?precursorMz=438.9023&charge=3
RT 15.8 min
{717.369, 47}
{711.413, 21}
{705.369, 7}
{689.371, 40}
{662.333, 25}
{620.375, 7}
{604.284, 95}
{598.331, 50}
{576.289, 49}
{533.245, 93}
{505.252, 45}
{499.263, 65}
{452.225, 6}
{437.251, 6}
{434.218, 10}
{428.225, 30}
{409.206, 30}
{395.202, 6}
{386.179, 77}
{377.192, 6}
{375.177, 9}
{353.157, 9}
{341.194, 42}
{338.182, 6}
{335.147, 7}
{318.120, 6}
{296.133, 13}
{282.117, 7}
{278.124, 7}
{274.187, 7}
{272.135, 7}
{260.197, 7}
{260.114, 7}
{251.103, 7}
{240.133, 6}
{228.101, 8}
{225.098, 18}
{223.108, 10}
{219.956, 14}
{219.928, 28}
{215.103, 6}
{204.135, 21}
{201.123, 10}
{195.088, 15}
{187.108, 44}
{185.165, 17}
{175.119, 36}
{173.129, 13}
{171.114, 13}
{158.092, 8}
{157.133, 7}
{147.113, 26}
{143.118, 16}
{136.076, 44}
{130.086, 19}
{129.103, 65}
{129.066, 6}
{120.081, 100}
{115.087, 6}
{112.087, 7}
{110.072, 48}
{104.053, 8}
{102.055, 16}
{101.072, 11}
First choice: RDNFALVASHGK - 0.99
Mods: none | Chemical formula: C57H91N19O17 | Matched intensity: 72% | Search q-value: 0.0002 | Measured neutral mass: 1313.685 Da | Residues the ladder does not order: R1-D2
Interpreted peaks: 110.072 is imm H, 112.087 is imm R-NH3, 120.081 is imm F, 129.103 is y1-H2O, 130.086 is y1-NH3, 143.118 is internal VA-CO, 147.113 is y1, 171.114 is internal VA, 187.108 is y2-NH3, 195.088 is internal HG, 204.135 is y2, 225.098 is internal SH, 272.135 is b2, 278.124 is internal ASH-H2O, 296.133 is internal ASH, 341.194 is y3, 353.157 is internal ASHG, 386.179 is b3, 395.202 is internal VASH, 428.225 is y4, 499.263 is y5, 505.252 is a4, 533.245 is b4, 576.289 is b11-NH3++, 598.331 is y6, 604.284 is b5, 689.371 is a6, 711.413 is y7, 717.369 is b6

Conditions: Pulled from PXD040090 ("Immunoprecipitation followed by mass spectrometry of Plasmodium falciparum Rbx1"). Source species: Plasmodium falciparum 3D7. Sample conditions: treatment: Myc-Trap immunoprecipitation; extract: anti-Myc immunoprecipitate eluate. Proteins were cut into peptides with trypsin. Spectra were recorded on Q Exactive HF using HCD fragmentation.